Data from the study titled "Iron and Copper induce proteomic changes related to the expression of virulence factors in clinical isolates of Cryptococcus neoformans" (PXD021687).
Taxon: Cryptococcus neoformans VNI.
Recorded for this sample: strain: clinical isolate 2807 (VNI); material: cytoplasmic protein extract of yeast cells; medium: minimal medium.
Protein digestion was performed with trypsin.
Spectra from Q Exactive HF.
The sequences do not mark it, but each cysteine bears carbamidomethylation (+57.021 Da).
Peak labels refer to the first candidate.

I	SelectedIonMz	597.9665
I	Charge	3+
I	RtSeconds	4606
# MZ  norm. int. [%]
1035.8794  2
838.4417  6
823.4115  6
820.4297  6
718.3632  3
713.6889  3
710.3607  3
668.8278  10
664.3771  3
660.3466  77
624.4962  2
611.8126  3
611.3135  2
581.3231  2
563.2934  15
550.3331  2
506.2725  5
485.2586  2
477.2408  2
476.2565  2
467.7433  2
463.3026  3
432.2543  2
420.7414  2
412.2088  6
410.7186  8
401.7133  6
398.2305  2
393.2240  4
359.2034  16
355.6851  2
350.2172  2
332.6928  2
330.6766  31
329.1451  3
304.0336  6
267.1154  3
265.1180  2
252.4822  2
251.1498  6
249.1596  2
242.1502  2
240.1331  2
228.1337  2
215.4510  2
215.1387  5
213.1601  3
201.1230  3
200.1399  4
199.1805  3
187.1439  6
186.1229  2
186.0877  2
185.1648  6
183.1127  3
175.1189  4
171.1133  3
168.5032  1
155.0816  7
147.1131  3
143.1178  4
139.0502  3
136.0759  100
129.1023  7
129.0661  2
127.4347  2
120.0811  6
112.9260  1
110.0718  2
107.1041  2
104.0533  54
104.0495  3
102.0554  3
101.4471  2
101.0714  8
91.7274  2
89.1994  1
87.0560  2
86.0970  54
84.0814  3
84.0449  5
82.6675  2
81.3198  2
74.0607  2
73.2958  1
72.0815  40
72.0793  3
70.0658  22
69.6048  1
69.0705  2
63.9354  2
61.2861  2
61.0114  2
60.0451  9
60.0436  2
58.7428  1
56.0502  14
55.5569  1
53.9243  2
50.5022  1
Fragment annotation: {"y1": 175.1189, "y3": 359.2034, "y4": 506.2725, "y5": 563.2934, "y6": 660.3466, "y6^2+": 330.6766, "y7": 823.4115, "y7^2+": 412.2088, "b2": 251.1498, "b3": 350.2172, "b4": 463.3026, "b5": 550.3331, "b7": 664.3771, "b7^2+": 332.6928, "b9": 838.4417, "b9-18": 820.4297, "b9-18^2+": 410.7186, "internal PG": 155.0816, "internal LS-18": 183.1127, "internal IV-28": 185.1648, "internal LS": 201.1230, "internal IV": 213.1601, "S immonium": 60.0451, "P immonium": 70.0658, "V immonium": 72.0815, "L/I immonium": 86.0970, "M immonium": 104.0533, "H immonium": 110.0718, "F immonium": 120.0811, "Y immonium": 136.0759}
Peptide matches:
1. HIVLSGGSSMYPGFPSR (firm)
Precursor error: +0.2 ppm
Backbone bonds with an ion: 12 of 16
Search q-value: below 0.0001
Protein match: Actin binding protein (CNAG_04196, J9VRR4)
Position in protein: 297-313
Residues the ladder does not order: H1-I2, P15-S16